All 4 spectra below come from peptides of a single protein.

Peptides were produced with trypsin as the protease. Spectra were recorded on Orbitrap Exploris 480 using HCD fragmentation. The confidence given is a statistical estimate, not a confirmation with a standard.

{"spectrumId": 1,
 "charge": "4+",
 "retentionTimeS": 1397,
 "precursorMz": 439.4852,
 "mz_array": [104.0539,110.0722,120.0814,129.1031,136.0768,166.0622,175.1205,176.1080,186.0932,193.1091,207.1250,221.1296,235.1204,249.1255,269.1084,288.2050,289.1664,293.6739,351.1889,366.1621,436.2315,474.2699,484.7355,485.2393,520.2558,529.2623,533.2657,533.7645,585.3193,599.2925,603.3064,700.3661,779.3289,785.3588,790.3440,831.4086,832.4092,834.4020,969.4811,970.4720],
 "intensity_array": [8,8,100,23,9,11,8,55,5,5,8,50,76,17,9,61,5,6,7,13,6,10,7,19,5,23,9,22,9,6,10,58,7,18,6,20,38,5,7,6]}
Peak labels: y1+ = 175.1205 | y2+ = 289.1664 | y3+ = 436.2315 | y4+ = 599.2925 | y6+ = 785.3588 | y8+ = 970.4720 | y9++ = 529.2623 | b5+ = 585.3193 | y9-H2O++ = 520.2558 | immonium F = 120.0814 | immonium Y = 136.0768
Possible peptides: {"VKLDELSGKGEYFNR": 0.99}
Probably mixed in: FTPHMPEADLR (3+, m/z 438.55): b2+ = 249.1255 | y2+ = 288.2050 | y4+ = 474.2699 | y5+ = 603.3064 | y6+ = 700.3661 | y7+ = 831.4086

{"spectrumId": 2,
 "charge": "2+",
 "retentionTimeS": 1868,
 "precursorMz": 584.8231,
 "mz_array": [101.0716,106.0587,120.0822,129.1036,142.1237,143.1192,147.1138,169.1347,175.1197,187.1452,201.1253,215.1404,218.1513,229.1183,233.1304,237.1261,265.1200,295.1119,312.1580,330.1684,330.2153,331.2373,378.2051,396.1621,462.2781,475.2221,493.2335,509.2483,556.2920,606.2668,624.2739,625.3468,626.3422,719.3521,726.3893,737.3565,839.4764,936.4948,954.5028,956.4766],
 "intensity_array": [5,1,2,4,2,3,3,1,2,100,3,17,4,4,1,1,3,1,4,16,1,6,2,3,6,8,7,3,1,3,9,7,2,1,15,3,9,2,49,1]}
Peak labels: y1+ = 147.1138 | y2+ = 218.1513 | y3+ = 331.2373 | y4+ = 462.2781 | y5+ = 625.3468 | y6+ = 726.3893 | y7+ = 839.4764 | y8+ = 954.5028 | b2+ = 215.1404 | b3+ = 330.1684 | y1-H2O+ = 129.1036 | y2-NH3+ = 201.1253 | y8-H2O+ = 936.4948 | b3-H2O+ = 312.1580 | a2+ = 187.1452 | internal ID = 229.1183 | internal TY-CO = 237.1261 | internal TY = 265.1200 | internal YM = 295.1119 | internal ITY = 378.2051 | internal TYM = 396.1621 | internal DITY = 493.2335 | internal ITYM = 509.2483
Possible peptides: {"TIDITYMIAK": 0.99}

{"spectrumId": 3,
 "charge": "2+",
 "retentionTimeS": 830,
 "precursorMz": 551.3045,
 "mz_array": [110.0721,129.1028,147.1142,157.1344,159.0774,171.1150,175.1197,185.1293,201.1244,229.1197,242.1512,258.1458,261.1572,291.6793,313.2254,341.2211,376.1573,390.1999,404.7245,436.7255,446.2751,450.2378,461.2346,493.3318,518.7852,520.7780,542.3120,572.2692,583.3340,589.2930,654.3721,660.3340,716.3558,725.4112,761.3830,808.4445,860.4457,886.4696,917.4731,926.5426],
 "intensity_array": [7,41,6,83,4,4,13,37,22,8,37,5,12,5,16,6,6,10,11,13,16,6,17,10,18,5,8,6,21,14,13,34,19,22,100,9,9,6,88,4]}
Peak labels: y1+ = 147.1142 | y3+ = 261.1572 | y4+ = 390.1999 | y5+ = 461.2346 | y6+ = 589.2930 | y7+ = 660.3340 | y8+ = 761.3830 | y9+ = 860.4457 | y10+ = 917.4731 | b2+ = 185.1293 | b3+ = 242.1512 | b4+ = 341.2211 | y1-H2O+ = 129.1028 | y6-NH3+ = 572.2692 | y10-H2O++ = 450.2378 | a2+ = 157.1344 | a4+ = 313.2254 | internal LG = 171.1150 | internal VT = 201.1244 | internal GVT = 258.1458
Possible peptides: {"ALGVTAQAEGGK": 0.99}

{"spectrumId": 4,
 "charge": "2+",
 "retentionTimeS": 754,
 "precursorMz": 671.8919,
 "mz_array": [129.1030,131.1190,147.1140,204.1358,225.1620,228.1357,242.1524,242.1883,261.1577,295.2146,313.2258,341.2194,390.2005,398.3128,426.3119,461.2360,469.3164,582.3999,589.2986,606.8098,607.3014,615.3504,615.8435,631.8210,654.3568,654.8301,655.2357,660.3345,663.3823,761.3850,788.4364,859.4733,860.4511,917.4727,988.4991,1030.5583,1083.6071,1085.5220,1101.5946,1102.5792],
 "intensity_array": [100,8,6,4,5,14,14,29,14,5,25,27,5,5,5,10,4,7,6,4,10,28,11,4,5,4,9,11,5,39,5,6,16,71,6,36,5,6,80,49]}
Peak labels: y1+ = 147.1140 | y2+ = 204.1358 | y3+ = 261.1577 | y4+ = 390.2005 | y5+ = 461.2360 | y6+ = 589.2986 | y7+ = 660.3345 | y8+ = 761.3850 | y9+ = 860.4511 | y10+ = 917.4727 | y11+ = 1030.5583 | y12+ = 1101.5946 | y13++ = 615.3504 | b2+ = 242.1883 | b3+ = 313.2258 | b4+ = 426.3119 | b6+ = 582.3999 | y1-H2O+ = 129.1030 | b2-NH3+ = 225.1620 | b3-H2O+ = 295.2146 | a4+ = 398.3128 | parent-NH3++ = 663.3823 | internal ALG = 242.1524 | internal ALGV = 341.2194
Possible peptides: {"LKALGVTAQAEGGK": 0.99}

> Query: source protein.
Outer membrane protein assembly factor BamA (bamA, A0A4P6HHS7, Solidesulfovibrio carbinolicus).

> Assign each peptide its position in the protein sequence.
LKALGVTAQAEGGK (60-73), ALGVTAQAEGGK (62-73), VKLDELSGKGEYFNR (421-435), TIDITYMIAK (471-480).

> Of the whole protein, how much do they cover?
The coverage comes to 39 of 886 residues, or 4%.